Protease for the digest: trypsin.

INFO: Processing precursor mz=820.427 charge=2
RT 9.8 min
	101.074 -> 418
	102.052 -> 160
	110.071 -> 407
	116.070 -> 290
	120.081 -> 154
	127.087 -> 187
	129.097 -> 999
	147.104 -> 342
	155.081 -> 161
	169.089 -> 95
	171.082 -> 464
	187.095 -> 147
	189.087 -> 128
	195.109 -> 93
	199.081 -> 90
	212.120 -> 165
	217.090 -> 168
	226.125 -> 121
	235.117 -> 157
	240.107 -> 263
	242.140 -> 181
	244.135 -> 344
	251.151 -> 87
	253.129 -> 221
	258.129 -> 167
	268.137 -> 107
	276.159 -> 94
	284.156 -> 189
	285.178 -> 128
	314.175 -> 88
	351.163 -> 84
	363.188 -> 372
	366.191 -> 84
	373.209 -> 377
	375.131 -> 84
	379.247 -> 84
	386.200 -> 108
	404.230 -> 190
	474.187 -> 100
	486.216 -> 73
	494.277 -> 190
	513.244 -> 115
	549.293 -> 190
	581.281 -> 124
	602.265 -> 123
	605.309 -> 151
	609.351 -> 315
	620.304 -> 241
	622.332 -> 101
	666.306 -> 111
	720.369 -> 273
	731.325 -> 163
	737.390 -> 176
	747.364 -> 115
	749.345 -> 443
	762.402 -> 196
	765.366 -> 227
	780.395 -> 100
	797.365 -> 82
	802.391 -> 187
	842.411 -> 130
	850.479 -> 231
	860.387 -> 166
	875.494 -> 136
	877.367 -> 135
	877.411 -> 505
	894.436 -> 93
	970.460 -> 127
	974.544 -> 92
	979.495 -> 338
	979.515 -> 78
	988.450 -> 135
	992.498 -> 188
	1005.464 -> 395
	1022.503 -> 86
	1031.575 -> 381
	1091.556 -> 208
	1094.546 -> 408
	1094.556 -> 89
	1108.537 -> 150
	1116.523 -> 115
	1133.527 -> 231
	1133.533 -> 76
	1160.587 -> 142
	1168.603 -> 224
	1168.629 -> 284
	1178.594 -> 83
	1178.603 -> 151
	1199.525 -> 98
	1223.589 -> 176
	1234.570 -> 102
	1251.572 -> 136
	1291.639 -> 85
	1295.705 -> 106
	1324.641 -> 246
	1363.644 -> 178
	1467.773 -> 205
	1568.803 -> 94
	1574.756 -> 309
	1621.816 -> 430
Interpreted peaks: imm H = 110.071; b2-H2O = 155.081; y2 = 276.159; y3 = 363.188; y5 = 549.293; b13-NH3++ = 581.281; b8 = 666.306; b16++ = 747.364; y7 = 762.402; b9 = 765.366; y8 = 875.494; y9 = 974.544; b11 = 992.498; y10 = 1031.575; b12 = 1091.556; b13-H2O = 1160.587; y11 = 1168.629; b13 = 1178.594; y15 = 1467.773; y16 = 1568.803
Candidate peptides:
1. ATNGGAHGVINVSVSEK 99%
Chemical formula: C68H114N22O25; Theoretical neutral mass: 1638.8325 Da; Cleavages seen: 13 of 16; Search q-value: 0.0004; Neutral mass: 1638.839 Da; Stretches of unproven order: N3-A6